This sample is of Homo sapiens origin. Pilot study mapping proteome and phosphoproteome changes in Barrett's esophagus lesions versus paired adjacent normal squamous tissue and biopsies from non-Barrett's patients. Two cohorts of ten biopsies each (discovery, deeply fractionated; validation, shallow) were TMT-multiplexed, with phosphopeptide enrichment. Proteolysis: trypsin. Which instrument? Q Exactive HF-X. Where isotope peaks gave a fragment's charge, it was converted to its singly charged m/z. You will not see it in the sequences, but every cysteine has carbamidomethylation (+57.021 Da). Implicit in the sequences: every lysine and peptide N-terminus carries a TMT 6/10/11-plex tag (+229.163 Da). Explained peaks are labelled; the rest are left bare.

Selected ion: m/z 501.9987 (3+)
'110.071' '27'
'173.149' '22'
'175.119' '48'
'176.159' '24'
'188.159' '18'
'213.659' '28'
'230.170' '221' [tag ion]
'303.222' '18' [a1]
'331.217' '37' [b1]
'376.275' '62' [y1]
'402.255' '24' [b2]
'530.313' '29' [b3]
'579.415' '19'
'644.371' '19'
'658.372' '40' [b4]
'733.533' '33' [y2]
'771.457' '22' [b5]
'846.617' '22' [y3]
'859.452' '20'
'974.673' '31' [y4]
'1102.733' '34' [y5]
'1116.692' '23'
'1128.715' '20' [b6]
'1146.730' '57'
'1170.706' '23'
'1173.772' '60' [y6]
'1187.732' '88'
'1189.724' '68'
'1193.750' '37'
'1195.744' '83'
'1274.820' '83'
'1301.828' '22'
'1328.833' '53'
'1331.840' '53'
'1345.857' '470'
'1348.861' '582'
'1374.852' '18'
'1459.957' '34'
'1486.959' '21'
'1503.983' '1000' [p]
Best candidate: TAQQIKK [probable, 90%]
Mass error: -0.7 ppm
Share of listed intensity explained: 46%
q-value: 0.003
Taxon: Homo sapiens
Cleavage: one end was not made by the enzyme